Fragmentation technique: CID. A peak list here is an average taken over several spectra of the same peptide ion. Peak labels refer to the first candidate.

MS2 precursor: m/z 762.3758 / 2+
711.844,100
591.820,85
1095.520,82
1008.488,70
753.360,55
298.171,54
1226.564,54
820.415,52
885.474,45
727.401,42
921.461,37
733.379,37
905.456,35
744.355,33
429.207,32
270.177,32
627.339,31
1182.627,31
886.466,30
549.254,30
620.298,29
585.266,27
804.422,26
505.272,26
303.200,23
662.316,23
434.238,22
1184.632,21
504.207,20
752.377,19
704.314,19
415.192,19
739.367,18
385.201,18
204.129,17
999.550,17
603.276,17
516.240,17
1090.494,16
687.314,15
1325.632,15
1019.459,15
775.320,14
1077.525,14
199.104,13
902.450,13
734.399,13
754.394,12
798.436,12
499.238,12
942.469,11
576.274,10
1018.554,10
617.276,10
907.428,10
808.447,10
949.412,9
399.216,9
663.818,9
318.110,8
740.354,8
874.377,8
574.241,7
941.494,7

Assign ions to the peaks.
y2 +GK (204.13), y3 +V (303.20), y4 +M (434.24), y5 +A (505.27), y6 +D (620.30), y7 +I (733.38), y8 +S (820.42), y9 +T (921.46), y10 +S (1008.49), y11 +S (1095.52), y12 +M (1226.56), y13 +V (1325.63), y14++ +P (711.84), b2 +TP (199.10), b3 +V (298.17), b4 +M (429.21), b5 +S (516.24), b6 +S (603.28), b7 +T (704.31), b10 +SID (1019.46), b11 +A (1090.49), y11-H2O (1077.53), b6-H2O (585.27), a3 (270.18), precursor-H2O++ (753.36), DAM internal (318.11), PVMS internal (415.19)

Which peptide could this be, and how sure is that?
* TPVMSSTSIDAMVGK (very strong)

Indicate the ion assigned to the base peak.
The signal at m/z 711.844 is annotated y14++: the last 14 residues (PVMSSTSIDAMVGK), charge 2+.

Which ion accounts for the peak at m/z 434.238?
Assignment for m/z 434.238: y4, i.e. the last 4 residues (MVGK), charge 1+.

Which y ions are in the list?
y2, y3, y4, y5, y6, y7, y8, y9, y10, y11, y12, y13 and y14.